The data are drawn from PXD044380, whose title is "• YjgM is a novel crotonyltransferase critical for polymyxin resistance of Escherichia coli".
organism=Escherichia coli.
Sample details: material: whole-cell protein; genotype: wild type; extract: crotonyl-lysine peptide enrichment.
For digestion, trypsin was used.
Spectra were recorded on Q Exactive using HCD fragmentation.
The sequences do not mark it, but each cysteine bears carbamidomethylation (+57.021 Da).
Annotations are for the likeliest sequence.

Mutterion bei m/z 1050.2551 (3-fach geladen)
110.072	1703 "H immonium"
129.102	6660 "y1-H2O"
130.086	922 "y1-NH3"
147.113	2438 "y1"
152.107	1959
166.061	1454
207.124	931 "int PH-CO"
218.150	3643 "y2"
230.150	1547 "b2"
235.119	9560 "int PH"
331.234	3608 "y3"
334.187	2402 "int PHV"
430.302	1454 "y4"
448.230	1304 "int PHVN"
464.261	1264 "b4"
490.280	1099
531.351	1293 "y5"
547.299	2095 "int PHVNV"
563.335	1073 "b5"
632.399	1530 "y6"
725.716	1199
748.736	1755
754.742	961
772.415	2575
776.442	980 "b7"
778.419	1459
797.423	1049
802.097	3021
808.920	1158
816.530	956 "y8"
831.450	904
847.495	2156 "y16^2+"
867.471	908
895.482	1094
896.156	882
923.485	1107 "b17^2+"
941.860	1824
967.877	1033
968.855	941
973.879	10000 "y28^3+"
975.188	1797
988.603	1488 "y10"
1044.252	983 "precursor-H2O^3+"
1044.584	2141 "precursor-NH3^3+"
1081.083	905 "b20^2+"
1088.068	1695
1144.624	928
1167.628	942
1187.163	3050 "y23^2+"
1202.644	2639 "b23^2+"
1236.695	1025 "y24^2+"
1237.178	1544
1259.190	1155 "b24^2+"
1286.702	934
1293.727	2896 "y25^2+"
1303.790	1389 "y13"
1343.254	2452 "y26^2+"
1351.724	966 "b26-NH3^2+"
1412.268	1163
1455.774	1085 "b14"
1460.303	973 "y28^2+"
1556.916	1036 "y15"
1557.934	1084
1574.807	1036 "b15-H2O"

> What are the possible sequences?
TKPHVNVGTIGHVDHGK(cr)TTLTAAITTVLAK
Match probability: 0.99